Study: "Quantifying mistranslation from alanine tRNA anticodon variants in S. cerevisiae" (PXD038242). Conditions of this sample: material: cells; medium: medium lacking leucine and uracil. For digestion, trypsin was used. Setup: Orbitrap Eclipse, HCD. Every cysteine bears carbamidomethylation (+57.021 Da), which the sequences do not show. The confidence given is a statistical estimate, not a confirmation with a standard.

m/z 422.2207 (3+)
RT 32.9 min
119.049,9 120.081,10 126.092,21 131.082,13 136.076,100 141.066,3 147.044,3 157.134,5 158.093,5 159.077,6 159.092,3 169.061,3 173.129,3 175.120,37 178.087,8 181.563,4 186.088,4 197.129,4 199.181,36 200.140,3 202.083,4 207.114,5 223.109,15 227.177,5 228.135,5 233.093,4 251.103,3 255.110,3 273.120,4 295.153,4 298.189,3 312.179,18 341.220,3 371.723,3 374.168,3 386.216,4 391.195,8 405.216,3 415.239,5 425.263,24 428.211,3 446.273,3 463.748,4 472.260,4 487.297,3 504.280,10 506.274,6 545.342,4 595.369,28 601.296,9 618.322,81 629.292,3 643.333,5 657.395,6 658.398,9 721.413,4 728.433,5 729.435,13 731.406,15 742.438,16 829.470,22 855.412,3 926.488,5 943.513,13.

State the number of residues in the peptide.
A total of 10 residues.

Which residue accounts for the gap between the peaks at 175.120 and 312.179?
gap=137.059; residue=histidine (H); residue mass=137.059

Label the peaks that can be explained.
175.120 y1 +R, 312.179 y2 +H, 425.263 y3 +L, 595.369 y4 +K[+42.0106], 298.189 y4++, 742.438 y5 +F, 371.723 y5++, 829.470 y6 +S, 415.239 y6++, 943.513 y7 +N, 472.260 y7++, 251.103 b2 +YS, 158.093 y1-NH3, 295.153 y2-NH3, 926.488 y7-NH3, 463.748 y7-NH3++, 233.093 b2-H2O, 223.109 a2, 131.082 int. SA-CO, 141.066 int. SA-H2O, 159.077 int. SA, 186.088 int. AN, 202.083 int. NS, 255.110 int. SAN-H2O, 273.120 int. SAN, 405.216 int. SFK[+42.0106], 120.081 imm(F), 126.092 imm(K(ac)-NH3), 136.076 imm(Y)

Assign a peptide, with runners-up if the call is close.
YSANSFK[+42.0106]LHR, probability 0.99

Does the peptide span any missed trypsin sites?
None were missed.

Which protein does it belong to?
Translation initiation factor RLI1 (RLI1, Q03195), residues 87 to 96.